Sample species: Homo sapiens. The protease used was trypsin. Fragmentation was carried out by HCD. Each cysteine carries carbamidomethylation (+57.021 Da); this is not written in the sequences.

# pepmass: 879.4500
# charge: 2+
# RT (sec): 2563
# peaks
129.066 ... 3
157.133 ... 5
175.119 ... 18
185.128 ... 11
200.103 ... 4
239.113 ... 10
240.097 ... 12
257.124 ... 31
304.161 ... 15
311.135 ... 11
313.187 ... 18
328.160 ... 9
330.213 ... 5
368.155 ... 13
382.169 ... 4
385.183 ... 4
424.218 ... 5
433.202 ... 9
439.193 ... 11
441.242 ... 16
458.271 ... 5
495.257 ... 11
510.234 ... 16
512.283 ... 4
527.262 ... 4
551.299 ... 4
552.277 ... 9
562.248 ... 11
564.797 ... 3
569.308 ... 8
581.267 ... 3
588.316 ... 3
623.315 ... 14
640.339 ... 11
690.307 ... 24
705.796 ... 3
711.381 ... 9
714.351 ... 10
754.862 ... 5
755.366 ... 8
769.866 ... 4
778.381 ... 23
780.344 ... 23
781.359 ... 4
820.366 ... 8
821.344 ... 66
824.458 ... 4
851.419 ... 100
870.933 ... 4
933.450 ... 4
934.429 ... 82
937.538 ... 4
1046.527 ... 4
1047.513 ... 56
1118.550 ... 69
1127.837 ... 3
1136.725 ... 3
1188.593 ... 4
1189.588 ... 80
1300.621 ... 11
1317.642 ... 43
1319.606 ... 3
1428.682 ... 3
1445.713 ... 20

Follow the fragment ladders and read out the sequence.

The precursor ion at m/z 879.4500 carries charge 2+, so its neutral mass is 1756.885 Da.

Reading the y ions from the C-terminus, with water plus a proton (19.018) as the start:
y1 175.119: +156.101 = R
y2 304.161: +129.042 = E
y3 433.202: +129.041 = E
y4 562.248: +129.046 = perhaps E
y5 690.307: +128.059 = Q
y6 821.344: +131.037 = M
y7 934.429: +113.085 = L/I
y8 1047.513: +113.084 = L/I
y9 1118.550: +71.037 = A
y10 1189.588: +71.038 = A
y11 1317.642: +128.054 = Q
y12 1445.713: +128.071 = Q
End of the y ladder to MH+: 312.18 = an open gap

b ladder as read from the N-terminus, with a proton (1.007) as the base:
b2 185.128: +184.121 = a gap that could be A + L/I
b3 313.187: +128.059 = Q
b4 441.242: +128.055 = Q
b5 569.308: +128.066 = Q
b6 640.339: +71.031 = A
b7 711.381: +71.042 = A
b8 824.458: +113.077 = L/I
b9 937.538: +113.080 = L/I

Combined: [184.121]QQQAALLMQ[129.046]EER. These steps give only the mass of each gap. L stands for leucine or isoleucine, which have the same mass.

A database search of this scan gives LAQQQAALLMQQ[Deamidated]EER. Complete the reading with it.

Gap 184.121 -> LA (184.121)
Gap 129.046 -> Q[Deamidated] (129.043)
The whole peptide comes to 1756.878 Da, against 1756.885 measured.

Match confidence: 0.95
Fragment matches: 934.429 is y7, 1189.588 is y10, 1118.550 is y9, 821.344 is y6, 1047.513 is y8, 1317.642 is y11, 257.124 is int(QQ), 690.307 is y5, 778.381 is y13-H2O(2+), 1445.713 is y12, 175.119 is y1, 313.187 is b3, 441.242 is b4, 304.161 is y2, 623.315 is b6-NH3, 562.248 is y4, 1300.621 is y11-NH3, 185.128 is b2, 640.339 is b6, 714.351 is y12-H2O(2+), 328.160 is int(AQQ), 552.277 is b5-NH3, 433.202 is y3, 711.381 is b7, 569.308 is b5, 157.133 is a2, 424.218 is b4-NH3, 200.103 is int(AQ), 551.299 is b5-H2O, 385.183 is int(QQQ), 824.458 is b8, 870.933 is prec-NH3(2+), 937.538 is b9, 1428.682 is y12-NH3